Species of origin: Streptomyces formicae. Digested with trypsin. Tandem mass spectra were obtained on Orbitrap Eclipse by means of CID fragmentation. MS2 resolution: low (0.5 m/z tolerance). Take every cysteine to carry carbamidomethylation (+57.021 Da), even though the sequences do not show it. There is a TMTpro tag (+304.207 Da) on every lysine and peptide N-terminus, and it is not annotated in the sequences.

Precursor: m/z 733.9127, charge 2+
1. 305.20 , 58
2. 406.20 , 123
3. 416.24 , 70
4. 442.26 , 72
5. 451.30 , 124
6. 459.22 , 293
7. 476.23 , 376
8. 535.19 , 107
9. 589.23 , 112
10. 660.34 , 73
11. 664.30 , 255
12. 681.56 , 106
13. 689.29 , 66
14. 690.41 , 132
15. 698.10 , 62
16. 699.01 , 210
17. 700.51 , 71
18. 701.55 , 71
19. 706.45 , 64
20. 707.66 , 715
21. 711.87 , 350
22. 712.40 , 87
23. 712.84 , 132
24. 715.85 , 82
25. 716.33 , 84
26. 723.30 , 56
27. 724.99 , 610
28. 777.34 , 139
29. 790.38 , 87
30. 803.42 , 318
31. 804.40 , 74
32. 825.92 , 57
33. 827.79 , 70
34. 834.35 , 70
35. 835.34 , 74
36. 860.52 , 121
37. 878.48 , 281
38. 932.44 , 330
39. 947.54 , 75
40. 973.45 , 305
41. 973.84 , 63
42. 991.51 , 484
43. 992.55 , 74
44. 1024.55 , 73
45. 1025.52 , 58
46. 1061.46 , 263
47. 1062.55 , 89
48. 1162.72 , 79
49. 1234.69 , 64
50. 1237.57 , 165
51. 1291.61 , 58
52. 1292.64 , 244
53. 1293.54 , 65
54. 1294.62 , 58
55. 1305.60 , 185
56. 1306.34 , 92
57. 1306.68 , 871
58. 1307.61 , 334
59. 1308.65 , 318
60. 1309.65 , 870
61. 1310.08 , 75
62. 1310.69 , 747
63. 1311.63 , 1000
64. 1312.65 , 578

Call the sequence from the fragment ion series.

Precursor m/z 733.9127 at 2+ works out to 1465.811 Da neutral mass.

Here is the y series, read from the C-terminus and starting from water plus a proton (19.018):
y(n) 476.23: +457.21 = a gap that this step does not resolve
y(n) 589.23: +113.00 = L/I
y(n) 690.41: +101.18 = T
y(n) 803.42: +113.01 = L/I
y(n) 932.44: +129.02 = E
y(n) 1061.46: +129.02 = E
Remainder from the last y ion to MH+: 405.36 = T with the terminal +304.21

b series | from N-terminus | start H+ (1.007):
b1 406.20: +405.19 = T with the terminal +304.21
b2 535.19: +128.99 = E
b3 664.30: +129.11 = E
b4 777.34: +113.04 = L/I
b5 878.48: +101.14 = T
b6 991.51: +113.03 = L/I
b(n) 1292.64: +301.13 = a gap (could be D + W, in either order)
MH+ - H2O - last b ion: 156.17 = R

Sequence with mass gaps: TEELTL{301.13}R. L is written for L/I.

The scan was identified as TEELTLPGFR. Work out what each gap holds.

The gap of 301.13 is PGF, calculated 301.143.
Whole peptide: calculated 1465.810 Da, measured 1465.811.

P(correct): 99%
Explained peaks:
  305.20 y2-17
  406.20 b1
  459.22 y4-17
  476.23 y4
  535.19 b2
  589.23 y5
  664.30 b3
  690.41 y6
  724.99 precursor-18^2
  777.34 b4
  803.42 y7
  804.40 y7 iso1
  860.52 b5-18
  878.48 b5
  932.44 y8
  973.45 b6-18
  991.51 b6
  992.55 b6 iso1
  1061.46 y9
  1062.55 y9 iso1
  1292.64 b9
  1293.54 b9 iso1